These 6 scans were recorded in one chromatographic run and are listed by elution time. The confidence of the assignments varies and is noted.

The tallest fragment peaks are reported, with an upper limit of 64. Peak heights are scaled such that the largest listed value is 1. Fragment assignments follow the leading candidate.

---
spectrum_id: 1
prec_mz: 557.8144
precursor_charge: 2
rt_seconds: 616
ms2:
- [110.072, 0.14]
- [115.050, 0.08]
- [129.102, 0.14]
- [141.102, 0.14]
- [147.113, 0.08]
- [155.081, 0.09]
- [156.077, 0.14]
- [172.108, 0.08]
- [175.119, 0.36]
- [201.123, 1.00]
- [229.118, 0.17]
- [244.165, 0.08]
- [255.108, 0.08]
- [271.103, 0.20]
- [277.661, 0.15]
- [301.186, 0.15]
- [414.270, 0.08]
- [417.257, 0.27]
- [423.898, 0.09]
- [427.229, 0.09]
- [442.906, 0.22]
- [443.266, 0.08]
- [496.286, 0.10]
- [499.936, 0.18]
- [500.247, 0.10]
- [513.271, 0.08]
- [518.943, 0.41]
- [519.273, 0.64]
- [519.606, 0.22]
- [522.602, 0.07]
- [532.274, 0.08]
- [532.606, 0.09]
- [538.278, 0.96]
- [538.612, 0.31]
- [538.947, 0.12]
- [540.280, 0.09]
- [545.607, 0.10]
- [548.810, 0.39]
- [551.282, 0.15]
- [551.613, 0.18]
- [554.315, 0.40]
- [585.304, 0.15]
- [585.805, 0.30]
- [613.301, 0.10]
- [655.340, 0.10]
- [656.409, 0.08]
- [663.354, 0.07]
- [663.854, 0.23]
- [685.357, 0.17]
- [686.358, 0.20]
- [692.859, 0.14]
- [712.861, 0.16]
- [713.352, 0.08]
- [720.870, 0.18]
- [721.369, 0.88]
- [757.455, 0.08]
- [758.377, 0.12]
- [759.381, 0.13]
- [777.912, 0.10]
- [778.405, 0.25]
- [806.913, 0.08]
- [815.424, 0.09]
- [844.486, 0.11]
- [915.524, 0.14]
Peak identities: y1 +K = 147.113 | y2 +P = 244.165 | y3 +G = 301.186 | y4 +I = 414.270 | y5 +K[GG] = 656.409 | y6 +T = 757.455 | y7 +S = 844.486 | y8 +A = 915.524 | y1-H2O = 129.102 | b8-H2O^2 = 427.229 | a2 = 172.108 | p-H2O^2 = 548.810
Sequence: QAASTK[GG]IGPK
Chance of being right: 90%
Cleavages seen: 8 of 9
Protein match: 40S ribosomal protein S8 (A0A0F7SIM7)
Measured neutral mass: 1113.614 Da
Order taken from the database: Q1-A2

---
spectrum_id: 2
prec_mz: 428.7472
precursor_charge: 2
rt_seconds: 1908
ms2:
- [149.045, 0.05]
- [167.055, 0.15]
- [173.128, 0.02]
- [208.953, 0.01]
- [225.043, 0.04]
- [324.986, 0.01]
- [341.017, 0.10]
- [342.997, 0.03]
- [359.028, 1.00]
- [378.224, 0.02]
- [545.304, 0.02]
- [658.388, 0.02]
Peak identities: y4 = 545.304 | y5 +I = 658.388 | y6^2 +P = 378.224
Sequence: TPIEIQR
Chance of being right: 90%
Cleavages seen: 3 of 6
Protein match: Chromatin remodelling complex atpase chain (A0A0F7SQW8)
Measured neutral mass: 855.480 Da
Order taken from the database: E4-R7

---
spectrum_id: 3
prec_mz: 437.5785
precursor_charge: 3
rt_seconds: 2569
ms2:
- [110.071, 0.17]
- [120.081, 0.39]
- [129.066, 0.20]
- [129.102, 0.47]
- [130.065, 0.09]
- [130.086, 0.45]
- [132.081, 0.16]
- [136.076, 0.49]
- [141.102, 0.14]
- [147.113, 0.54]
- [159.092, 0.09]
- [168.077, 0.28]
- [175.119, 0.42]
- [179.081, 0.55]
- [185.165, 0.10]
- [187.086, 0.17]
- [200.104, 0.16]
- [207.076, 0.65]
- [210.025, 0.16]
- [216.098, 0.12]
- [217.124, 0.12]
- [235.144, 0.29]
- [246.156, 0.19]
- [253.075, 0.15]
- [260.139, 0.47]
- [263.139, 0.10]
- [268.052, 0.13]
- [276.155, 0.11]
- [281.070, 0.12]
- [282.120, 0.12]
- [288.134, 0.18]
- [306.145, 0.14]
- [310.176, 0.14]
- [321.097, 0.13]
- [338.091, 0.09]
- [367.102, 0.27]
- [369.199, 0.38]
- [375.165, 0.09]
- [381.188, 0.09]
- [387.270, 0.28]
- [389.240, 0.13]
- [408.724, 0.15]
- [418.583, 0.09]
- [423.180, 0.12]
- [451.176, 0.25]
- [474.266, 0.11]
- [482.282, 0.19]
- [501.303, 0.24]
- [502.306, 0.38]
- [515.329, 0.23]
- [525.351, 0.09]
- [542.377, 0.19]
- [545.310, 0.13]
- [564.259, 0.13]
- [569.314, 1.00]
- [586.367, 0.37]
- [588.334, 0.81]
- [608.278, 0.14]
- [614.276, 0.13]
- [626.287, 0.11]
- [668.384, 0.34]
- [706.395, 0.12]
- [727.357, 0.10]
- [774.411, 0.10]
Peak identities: y1 +R = 175.119 | y3 +LV = 387.270 | y4 +Q = 515.329 | y5 +A = 586.367 | b3 +SGH = 282.120 | b4 +V = 381.188 | b7 +GTS = 626.287 | b7-H2O = 608.278 | imm H = 110.071
Sequence: SGHVGTSVAQLVR
Chance of being right: 90%
Cleavages seen: 7 of 12
Protein match: RNA-binding protein required for 60S ribosomal subunit biogenesis (A0A0F7SNL9)
Measured neutral mass: 1309.714 Da
Order taken from the database: S1-H3, G5-S7, L11-V12

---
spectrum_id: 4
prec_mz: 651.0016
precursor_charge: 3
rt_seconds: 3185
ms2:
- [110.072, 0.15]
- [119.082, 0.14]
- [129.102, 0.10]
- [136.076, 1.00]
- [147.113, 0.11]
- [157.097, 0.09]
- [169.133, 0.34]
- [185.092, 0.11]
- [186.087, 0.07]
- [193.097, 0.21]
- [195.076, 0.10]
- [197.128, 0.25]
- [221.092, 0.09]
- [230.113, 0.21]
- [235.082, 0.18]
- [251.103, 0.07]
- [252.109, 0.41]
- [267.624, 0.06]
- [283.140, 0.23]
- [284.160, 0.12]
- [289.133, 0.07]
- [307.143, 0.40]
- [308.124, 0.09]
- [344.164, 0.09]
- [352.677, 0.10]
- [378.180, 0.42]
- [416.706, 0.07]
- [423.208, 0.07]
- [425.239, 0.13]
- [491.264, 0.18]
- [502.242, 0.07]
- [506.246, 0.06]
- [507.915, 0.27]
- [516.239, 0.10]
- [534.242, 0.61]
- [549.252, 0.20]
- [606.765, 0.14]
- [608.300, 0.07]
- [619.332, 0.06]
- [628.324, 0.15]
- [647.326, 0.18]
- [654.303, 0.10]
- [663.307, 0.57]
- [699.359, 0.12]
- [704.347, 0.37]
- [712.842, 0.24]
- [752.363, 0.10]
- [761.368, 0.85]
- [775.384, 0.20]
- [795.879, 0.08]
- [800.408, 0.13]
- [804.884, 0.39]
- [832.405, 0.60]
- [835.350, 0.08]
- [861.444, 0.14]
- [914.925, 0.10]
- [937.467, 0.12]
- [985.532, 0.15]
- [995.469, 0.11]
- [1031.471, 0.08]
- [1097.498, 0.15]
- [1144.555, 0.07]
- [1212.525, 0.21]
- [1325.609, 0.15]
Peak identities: y1 +K = 147.113 | y10 = 985.532 | y17^2 = 861.444 | b2 +TQ = 230.113 | y1-H2O = 129.102 | b12-H2O^2 = 608.300 | imm H = 110.072
Sequence: TQSAEAQHLGPLDVSAQAK
Chance of being right: 60%
Measured neutral mass: 1949.983 Da

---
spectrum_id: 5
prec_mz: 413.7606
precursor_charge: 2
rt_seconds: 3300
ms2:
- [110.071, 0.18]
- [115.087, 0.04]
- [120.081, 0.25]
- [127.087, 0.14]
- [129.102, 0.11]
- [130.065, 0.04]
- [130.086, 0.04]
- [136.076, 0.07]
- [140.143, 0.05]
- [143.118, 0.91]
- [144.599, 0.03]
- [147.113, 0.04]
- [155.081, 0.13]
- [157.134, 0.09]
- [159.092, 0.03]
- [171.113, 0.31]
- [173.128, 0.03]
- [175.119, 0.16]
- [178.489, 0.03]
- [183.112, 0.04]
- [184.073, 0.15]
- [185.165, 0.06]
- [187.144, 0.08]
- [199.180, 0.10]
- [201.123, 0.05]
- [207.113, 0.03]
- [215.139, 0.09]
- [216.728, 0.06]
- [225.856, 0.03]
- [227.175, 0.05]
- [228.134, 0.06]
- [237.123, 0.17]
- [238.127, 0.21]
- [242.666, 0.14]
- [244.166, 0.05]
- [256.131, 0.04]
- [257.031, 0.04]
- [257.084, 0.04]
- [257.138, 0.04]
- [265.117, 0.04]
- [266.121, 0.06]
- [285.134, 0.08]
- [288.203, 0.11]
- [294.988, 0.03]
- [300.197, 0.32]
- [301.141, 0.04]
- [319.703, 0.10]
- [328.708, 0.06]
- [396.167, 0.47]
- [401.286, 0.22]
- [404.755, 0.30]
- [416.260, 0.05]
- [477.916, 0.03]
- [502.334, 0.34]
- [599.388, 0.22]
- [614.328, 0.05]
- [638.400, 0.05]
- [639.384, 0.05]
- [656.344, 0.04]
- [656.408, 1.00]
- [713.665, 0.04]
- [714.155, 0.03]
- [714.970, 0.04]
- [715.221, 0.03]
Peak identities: y1 +R = 175.119 | y2 +I = 288.203 | y3 +L = 401.286 | y4 +T = 502.334 | y5 +P = 599.388 | y5^2 = 300.197 | y6 +G = 656.408 | y6^2 = 328.708 | b2 +GL = 171.113 | b3 +G = 228.134 | y4-H2O^2 = 242.666 | y6-H2O = 638.400 | y6-NH3 = 639.384 | y6-H2O^2 = 319.703 | a2 = 143.118 | p-H2O^2 = 404.755 | internal-GP-CO = 127.087 | internal-GP = 155.081 | internal-TL-CO = 187.144 | internal-LI-CO = 199.180 | internal-TL = 215.139 | internal-LI = 227.175 | internal-GPT = 256.131
Sequence: GLGPTLIR
Chance of being right: 99%
Cleavages seen: 6 of 7
Measured neutral mass: 825.507 Da
Order taken from the database: G1-L2

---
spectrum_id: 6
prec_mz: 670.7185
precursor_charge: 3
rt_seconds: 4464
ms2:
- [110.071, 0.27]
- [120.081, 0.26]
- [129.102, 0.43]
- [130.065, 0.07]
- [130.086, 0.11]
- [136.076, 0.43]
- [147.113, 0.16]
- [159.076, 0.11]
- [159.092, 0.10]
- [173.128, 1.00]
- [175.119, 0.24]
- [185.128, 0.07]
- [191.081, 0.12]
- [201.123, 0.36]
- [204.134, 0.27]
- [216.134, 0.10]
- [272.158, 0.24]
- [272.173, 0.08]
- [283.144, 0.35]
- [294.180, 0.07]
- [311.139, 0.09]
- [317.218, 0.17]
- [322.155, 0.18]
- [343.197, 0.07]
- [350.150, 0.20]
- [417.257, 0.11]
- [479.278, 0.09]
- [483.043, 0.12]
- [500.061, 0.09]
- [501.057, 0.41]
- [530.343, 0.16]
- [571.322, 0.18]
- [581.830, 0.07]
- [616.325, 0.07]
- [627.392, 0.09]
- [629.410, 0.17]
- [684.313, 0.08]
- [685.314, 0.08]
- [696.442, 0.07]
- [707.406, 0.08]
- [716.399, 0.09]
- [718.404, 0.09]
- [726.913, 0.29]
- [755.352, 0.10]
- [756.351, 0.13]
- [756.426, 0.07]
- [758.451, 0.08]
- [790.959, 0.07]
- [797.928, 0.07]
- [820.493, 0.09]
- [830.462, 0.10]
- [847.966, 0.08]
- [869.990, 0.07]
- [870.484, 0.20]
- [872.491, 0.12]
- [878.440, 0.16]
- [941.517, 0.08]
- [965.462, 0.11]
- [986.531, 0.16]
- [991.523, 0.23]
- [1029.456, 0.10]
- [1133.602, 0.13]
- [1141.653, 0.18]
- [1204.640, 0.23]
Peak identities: y1 +K = 147.113 | y2 +G = 204.134 | y3 +L = 317.218 | y6 +QYV = 707.406 | y7 +L = 820.493 | y8^2 +H = 479.278 | y10^2 +PS = 571.322 | y13^2 +PTL = 726.913 | y14^2 +K = 790.959 | y16^2 +AS = 869.990 | b2 +TG = 159.076 | b3 +L = 272.158 | b4 +A = 343.197 | b8 = 756.426 | b14^2 = 716.399 | b15^2 +Y = 797.928 | y1-H2O = 129.102 | y1-NH3 = 130.086 | y13-NH3^2 = 718.404 | imm H = 110.071 | imm Y = 136.076
Sequence: TGLASKPTLPSHLQYVLGK
Chance of being right: 99%
Cleavages seen: 15 of 18
Protein match: Uncharacterized protein (A0A0F7SVD8)
Measured neutral mass: 2009.134 Da
Order taken from the database: T1-G2, P7-T8, P10-S11

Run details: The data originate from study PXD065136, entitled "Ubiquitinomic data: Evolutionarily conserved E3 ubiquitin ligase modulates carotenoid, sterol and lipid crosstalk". The origin of the sample is Phaffia rhodozyma. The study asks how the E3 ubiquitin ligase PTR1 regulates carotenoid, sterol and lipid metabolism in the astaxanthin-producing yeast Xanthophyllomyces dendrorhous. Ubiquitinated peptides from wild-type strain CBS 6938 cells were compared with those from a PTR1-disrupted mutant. Recorded for this sample: strain: CBS 6938; genotype: wild type; material: cells; time: 12 h culture; extract: K-ε-GG ubiquitin remnant peptide enrichment. Proteolysis: trypsin. Spectra from Q Exactive HF-X, fragmentation method HCD.